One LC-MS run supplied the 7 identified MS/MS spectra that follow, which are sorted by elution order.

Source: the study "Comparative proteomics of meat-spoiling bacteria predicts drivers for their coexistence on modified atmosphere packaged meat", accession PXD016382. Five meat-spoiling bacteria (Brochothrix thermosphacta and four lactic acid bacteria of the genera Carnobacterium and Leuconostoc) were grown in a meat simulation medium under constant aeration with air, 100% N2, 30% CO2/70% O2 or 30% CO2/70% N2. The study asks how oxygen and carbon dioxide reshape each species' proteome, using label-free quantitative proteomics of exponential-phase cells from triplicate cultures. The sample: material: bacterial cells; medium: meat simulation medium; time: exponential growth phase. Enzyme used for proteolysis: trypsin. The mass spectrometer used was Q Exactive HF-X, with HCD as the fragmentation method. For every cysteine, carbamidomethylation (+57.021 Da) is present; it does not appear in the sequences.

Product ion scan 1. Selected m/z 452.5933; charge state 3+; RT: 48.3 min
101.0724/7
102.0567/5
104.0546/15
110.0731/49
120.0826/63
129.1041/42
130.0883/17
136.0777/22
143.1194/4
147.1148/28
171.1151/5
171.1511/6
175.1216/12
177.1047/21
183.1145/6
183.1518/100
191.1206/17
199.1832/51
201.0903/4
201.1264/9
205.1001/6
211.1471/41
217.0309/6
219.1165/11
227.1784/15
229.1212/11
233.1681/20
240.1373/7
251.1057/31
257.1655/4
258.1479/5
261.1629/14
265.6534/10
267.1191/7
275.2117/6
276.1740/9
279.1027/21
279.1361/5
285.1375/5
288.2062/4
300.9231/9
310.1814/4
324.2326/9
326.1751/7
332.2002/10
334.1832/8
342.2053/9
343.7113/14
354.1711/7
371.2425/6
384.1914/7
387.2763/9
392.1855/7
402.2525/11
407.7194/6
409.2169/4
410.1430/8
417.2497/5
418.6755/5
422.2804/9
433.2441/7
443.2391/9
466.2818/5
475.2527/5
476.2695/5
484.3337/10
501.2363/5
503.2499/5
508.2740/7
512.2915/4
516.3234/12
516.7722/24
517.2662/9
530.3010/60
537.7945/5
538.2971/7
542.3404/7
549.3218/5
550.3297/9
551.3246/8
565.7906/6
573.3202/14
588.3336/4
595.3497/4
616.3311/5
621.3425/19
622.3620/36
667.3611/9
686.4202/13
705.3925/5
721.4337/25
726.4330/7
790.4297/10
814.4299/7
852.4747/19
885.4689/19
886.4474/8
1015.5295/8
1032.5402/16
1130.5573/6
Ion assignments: immonium Q 101.0724, immonium H 110.0731, immonium F 120.0826, y1-H2O 129.1041, y1-NH3 130.0883, y1 147.1148, a2 183.1518, FA-CO internal 191.1206, II-CO internal 199.1832, b2 211.1471, FA internal 219.1165, II internal 227.1784, IF-CO internal 233.1681, y2-H2O 257.1655, y2-NH3 258.1479, IF internal 261.1629, y5^2 265.6534, FH internal 285.1375, b3 324.2326, IFA internal 332.2002, y6^2 334.1832, PSAQ internal 384.1914, y7^2 407.7194, y4 433.2441, y8^2 443.2391, FAFH internal 503.2499, y5-H2O 512.2915, y9^2 516.7722, y5 530.3010, b5 542.3404, y10^2 573.3202, y11-NH3^2 621.3425, y6 667.3611, y7 814.4299, y8 885.4689, y9 1032.5402
Top hit: PIIFAFHPSAQK (confident)
Molecular formula: C66H98N16O15 | Calculated mass: 1354.7398 Da | Backbone bonds with an ion: 8 of 11

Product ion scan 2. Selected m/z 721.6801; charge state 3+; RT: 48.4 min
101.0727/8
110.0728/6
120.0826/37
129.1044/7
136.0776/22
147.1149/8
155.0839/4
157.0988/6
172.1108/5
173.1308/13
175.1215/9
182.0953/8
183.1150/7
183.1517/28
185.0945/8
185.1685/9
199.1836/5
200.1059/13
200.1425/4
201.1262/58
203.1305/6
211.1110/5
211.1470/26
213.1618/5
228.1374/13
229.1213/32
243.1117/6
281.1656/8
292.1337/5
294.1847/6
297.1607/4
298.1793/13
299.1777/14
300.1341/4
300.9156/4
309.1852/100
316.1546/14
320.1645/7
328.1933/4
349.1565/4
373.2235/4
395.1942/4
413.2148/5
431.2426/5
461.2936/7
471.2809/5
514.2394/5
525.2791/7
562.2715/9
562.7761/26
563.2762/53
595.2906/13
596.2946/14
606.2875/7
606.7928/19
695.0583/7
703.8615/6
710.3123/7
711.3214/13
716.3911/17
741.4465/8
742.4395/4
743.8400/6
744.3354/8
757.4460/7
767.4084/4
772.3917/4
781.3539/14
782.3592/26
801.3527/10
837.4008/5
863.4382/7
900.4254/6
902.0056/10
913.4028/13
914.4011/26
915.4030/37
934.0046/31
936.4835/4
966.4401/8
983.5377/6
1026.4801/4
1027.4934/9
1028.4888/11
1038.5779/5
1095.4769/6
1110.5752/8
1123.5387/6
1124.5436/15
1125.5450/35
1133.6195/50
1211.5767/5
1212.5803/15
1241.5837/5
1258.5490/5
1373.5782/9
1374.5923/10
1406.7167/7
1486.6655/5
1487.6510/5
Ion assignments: immonium Q 101.0727, immonium H 110.0728, immonium F 120.0826, y1-H2O 129.1044, immonium Y 136.0776, y1 147.1149, a2 200.1425, b2-NH3 211.1110, b2 228.1374, y2 294.1847, b4 413.2148, y3 431.2426, y11^2 743.8400, y11^2 isotope 744.3354, y6 837.4008, y7 966.4401, y8 1095.4769, y9 1258.5490, y10 1373.5782, y10 isotope 1374.5923, y11 1486.6655
Top hit: INQGYVIDYEEDYQHFK via the M+2 peak (fairly confident)
Molecular formula: C99H137N23O32 | Calculated mass: 2159.9800 Da | Backbone bonds with an ion: 11 of 16

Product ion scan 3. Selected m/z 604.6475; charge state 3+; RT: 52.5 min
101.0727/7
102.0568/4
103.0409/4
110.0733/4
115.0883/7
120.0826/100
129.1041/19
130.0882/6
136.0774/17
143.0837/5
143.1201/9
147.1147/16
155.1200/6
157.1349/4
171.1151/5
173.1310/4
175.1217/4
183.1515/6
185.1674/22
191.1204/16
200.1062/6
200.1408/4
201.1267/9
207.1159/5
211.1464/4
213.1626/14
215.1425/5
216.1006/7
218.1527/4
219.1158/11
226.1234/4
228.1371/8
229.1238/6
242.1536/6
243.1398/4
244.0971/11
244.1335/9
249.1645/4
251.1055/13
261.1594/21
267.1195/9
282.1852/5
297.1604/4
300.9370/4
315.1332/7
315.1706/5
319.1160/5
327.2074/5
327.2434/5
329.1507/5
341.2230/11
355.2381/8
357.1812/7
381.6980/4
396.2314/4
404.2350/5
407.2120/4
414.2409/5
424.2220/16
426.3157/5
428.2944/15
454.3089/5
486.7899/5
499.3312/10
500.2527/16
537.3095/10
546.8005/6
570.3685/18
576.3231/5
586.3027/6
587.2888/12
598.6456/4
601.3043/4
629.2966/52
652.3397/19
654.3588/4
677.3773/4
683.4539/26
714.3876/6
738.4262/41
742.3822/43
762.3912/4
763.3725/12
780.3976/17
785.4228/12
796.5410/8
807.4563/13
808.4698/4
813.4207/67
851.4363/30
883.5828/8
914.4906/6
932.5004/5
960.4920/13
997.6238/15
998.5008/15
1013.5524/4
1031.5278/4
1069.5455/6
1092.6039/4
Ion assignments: immonium Q 101.0727, immonium E 102.0568, immonium F 120.0826, y1-H2O 129.1041, y1-NH3 130.0882, immonium Y 136.0774, y1 147.1147, AF-CO internal 191.1204, AQ internal 200.1062, QD-CO internal 216.1006, AF internal 219.1158, QD internal 244.0971, y2-NH3 244.1335, y2 261.1594, AQD internal 315.1332, QDL internal 357.1812, y6-H2O^2 381.6980, b7^2 407.2120, y3 424.2220, b4 500.2527, y4 537.3095, a5 601.3043, b5 629.2966, y5 652.3397, a6 714.3876, b6 742.3822, y6-H2O 762.3912, y6-NH3 763.3725, y6 780.3976, a7 785.4228, b7 813.4207, y7 851.4363, a8 932.5004, b8 960.4920, y8 998.5008, b9 1031.5278, y9 1069.5455
Top hit: RIDDELAFAQDLYNK via the M+1 peak (confident)
Molecular formula: C80H123N21O27 | Calculated mass: 1809.8897 Da | Backbone bonds with an ion: 11 of 14

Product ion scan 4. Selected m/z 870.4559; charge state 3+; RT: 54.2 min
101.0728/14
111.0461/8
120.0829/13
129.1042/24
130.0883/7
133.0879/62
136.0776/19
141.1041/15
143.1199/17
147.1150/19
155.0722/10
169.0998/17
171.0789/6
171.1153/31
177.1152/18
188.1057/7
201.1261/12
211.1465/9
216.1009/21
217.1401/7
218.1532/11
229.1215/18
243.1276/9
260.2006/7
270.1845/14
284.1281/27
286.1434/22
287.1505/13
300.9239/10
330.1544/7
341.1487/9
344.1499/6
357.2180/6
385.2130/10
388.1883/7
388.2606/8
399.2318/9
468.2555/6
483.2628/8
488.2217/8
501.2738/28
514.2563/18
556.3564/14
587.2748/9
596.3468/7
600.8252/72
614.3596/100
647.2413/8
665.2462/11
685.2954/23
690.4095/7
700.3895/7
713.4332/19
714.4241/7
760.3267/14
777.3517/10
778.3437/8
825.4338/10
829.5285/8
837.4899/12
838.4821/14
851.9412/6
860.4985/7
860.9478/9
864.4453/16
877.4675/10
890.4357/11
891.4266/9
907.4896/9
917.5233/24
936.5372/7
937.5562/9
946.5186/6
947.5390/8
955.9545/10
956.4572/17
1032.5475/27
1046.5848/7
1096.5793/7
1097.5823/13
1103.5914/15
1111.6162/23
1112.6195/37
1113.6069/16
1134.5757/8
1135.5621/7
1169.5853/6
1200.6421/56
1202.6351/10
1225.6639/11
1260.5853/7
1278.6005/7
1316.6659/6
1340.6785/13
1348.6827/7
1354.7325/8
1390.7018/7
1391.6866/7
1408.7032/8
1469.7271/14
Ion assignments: a1 101.0728, immonium F 120.0829, y1-H2O 129.1042, y1-NH3 130.0883, immonium Y 136.0776, y1 147.1150, a2 188.1057, y2-NH3 201.1261, b2 216.1009, y2 218.1532, PAD internal 284.1281, PADG internal 341.1487, y7^2 357.2180, KN[Deamidated]GS internal 388.1883, y4 388.2606, PEGLA internal 468.2555, PADGF internal 488.2217, y6-H2O 596.3468, y12^2 600.8252, y6 614.3596, b6-NH3 665.2462, y7 713.4332, b7-H2O 777.3517, b7-NH3 778.3437, y8 860.4985, parent-NH3^3 864.4453, b8-H2O 890.4357, b8-NH3 891.4266, y9 917.5233, y10 1032.5475, y11 1103.5914, y12 1200.6421, b12-NH3 1278.6005, b13-H2O 1390.7018, b13-NH3 1391.6866, b13 1408.7032
Top hit: QSYSDTILKN[Deamidated]GSIPADGFVPEGLAK via the M+1 peak (fairly confident)
Molecular formula: C116H182N28O40 | Calculated mass: 2607.3068 Da | Backbone bonds with an ion: 11 of 24

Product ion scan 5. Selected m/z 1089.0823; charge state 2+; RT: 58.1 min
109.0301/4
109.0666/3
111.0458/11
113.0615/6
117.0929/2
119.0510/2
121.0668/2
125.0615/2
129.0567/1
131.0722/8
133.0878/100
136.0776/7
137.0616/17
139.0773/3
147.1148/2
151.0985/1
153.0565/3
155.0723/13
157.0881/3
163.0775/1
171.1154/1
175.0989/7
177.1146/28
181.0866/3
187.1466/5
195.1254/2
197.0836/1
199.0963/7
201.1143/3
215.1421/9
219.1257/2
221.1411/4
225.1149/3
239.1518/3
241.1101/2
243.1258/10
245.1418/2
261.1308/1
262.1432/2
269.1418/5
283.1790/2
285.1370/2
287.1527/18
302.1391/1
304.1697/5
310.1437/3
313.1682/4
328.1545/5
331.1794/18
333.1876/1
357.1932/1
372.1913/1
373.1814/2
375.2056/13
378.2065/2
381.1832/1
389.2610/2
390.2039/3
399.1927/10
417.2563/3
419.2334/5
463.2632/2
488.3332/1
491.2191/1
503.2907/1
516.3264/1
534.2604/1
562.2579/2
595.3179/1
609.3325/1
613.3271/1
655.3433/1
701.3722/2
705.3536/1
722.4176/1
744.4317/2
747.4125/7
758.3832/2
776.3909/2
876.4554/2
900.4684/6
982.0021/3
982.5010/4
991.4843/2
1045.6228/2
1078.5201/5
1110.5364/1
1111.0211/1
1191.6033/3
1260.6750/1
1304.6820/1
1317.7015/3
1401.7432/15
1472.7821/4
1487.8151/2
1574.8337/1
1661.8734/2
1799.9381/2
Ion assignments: immonium Y 136.0776, y1 147.1148, a2 187.1466, b2 215.1421, y2 262.1432, y3-H2O 372.1913, b3 378.2065, y3 390.2039, y4 503.2907, y12^2 701.3722, b6 705.3536, y6 747.4125, b7-H2O 758.3832, b7 776.3909, y7 876.4554, y16^2 900.4684, y17^2 982.0021, y17^2 isotope 982.5010, y8 991.4843, y9 1078.5201, y10 1191.6033, y11 1304.6820, y12 1401.7432, y13 1472.7821, y16 1799.9381
Top hit: TLYPTEAPILSDEPFIQDK (fairly confident)
Molecular formula: C100H153N21O33 | Calculated mass: 2176.0940 Da | Backbone bonds with an ion: 14 of 18

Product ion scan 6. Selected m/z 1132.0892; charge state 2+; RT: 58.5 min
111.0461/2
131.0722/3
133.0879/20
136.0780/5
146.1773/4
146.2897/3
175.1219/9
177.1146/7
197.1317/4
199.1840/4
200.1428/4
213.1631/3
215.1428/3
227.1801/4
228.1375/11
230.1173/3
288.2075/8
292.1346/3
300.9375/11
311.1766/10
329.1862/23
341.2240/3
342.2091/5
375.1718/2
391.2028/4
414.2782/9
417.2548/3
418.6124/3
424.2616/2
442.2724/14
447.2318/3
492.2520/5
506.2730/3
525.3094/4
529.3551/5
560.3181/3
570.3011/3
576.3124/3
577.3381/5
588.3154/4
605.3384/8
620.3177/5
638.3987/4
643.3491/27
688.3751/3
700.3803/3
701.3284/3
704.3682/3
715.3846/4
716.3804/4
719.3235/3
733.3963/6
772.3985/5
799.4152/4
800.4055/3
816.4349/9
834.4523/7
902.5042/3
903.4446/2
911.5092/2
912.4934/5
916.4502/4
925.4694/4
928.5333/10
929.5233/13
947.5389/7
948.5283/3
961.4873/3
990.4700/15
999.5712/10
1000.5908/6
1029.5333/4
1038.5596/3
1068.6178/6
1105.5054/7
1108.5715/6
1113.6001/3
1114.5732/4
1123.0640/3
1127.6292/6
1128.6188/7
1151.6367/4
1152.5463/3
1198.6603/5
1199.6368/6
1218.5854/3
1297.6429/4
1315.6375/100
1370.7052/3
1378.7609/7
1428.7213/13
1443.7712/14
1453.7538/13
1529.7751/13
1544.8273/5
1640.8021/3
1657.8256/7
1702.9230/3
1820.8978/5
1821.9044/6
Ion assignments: immonium Y 136.0780, y1 175.1219, b2-H2O 197.1317, NL-CO internal 200.1428, b2 215.1428, NL internal 228.1375, QT internal 230.1173, y2 288.2075, YQ internal 292.1346, b3-H2O 311.1766, b3 329.1862, NLY internal 391.2028, a4 414.2782, y3 417.2548, b4-H2O 424.2616, b4 442.2724, TNLY internal 492.2520, b5-NH3 588.3154, b5 605.3384, y5 643.3491, b6-H2O 715.3846, b6 733.3963, y6 772.3985, b7-H2O 816.4349, b7 834.4523, y7 903.4446, b8-H2O 929.5233, b8 947.5389, y8 990.4700, y9 1105.5054, parent-NH3^2 1123.0640, y10 1218.5854, y11 1315.6375, y12 1428.7213, y13 1529.7751, y14-NH3 1640.8021, y14 1657.8256, y15 1820.8978, y15 isotope 1821.9044
Top hit: LTNLYQTLPIDSMEPEEIR via the M+1 peak (confident)
Molecular formula: C99H160N24O34S | Calculated mass: 2261.1249 Da | Backbone bonds with an ion: 16 of 18

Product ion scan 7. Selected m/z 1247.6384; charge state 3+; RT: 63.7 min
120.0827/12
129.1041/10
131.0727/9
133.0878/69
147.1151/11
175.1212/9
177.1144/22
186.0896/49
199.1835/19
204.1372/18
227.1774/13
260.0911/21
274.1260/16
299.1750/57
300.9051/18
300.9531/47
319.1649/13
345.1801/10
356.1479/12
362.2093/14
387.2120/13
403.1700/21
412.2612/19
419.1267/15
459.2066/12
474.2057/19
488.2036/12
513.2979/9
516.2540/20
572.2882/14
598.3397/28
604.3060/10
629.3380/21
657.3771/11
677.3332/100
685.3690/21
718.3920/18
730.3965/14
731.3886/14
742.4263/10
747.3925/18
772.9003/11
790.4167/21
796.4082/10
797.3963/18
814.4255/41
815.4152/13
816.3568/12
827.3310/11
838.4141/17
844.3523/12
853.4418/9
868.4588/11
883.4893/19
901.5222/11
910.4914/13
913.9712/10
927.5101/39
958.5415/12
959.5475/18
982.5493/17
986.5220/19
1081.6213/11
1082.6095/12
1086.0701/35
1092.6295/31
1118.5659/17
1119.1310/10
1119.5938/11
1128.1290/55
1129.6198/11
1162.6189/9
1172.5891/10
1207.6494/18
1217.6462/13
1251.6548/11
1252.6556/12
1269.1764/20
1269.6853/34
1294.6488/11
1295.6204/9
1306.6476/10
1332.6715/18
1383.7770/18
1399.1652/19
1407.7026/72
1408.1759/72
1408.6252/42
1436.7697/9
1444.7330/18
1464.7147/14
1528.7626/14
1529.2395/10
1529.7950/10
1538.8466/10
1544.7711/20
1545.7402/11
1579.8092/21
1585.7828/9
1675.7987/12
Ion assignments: immonium F 120.0827, y1-H2O 129.1041, y1 147.1151, b2 186.0896, y2 204.1372, b3 299.1750, y3 319.1649, PEE internal 356.1479, LLC internal 387.2120, CLE internal 403.1700, b4 412.2612, PFNN[Deamidated] internal 474.2057, LCLE internal 516.2540, b5 572.2882, y11-H2O^2 629.3380, y6 677.3332, b6 685.3690, y14^2 772.9003, y7 790.4167, b7-H2O 796.4082, b7-NH3 797.3963, b7 814.4255, y15^2 838.4141, b8-NH3 910.4914, b8 927.5101, y10-NH3 1129.6198, y23^2 1294.6488, y25-NH3^2 1399.1652, y25^2 1407.7026, y27^2 1528.7626, y14 1544.7711, y15 1675.7987
Top hit: GQLLCLEIPEETSNWPVVMPDGEKDIIPFNN[Deamidated]GK (fairly confident)
Molecular formula: C166H258N40O54S2 | Calculated mass: 3739.8114 Da | Backbone bonds with an ion: 15 of 32